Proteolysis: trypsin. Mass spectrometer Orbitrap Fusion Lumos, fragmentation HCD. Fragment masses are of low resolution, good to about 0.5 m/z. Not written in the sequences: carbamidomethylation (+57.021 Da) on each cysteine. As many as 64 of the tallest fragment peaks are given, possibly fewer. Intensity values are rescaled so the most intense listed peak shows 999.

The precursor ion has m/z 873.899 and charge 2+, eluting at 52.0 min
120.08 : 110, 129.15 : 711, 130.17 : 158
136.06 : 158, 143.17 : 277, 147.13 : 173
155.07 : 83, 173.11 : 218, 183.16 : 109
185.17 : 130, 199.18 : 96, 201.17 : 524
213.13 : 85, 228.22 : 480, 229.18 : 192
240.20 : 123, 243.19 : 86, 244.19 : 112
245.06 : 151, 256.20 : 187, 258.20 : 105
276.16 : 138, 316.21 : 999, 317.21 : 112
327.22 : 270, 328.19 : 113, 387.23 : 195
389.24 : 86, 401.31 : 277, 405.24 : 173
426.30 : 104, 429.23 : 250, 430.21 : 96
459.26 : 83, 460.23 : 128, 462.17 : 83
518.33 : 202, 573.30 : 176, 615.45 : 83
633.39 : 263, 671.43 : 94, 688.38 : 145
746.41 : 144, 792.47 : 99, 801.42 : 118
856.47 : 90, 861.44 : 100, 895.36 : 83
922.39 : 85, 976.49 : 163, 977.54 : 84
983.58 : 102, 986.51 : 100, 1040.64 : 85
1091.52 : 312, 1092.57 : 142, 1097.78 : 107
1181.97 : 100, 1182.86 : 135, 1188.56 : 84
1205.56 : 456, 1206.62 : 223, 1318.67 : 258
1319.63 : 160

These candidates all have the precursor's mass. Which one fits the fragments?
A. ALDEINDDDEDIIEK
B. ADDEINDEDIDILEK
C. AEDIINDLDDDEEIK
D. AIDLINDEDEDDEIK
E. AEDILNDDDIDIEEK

The answer is AEDILNDDDIDIEEK, option E.

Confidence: very strong, 99%
Peaks accounted for: y1-H2O+ at 129.15; y1+ at 147.13; a2+ at 173.11; b2-H2O+ at 183.16; b2+ at 201.17; y2-H2O+ at 258.20; y2+ at 276.16; b3+ at 316.21; y3-H2O+ at 387.23; a4+ at 401.31; y3+ at 405.24; b4+ at 429.23; b4+ isotope at 430.21; y4+ at 518.33; y5+ at 633.39; y6+ at 746.41; y7+ at 861.44; y8+ at 976.49; y8+ isotope at 977.54; y9+ at 1091.52; y9+ isotope at 1092.57; y10-NH3+ at 1188.56; y10+ at 1205.56; y10+ isotope at 1206.62; y11+ at 1318.67; y11+ isotope at 1319.63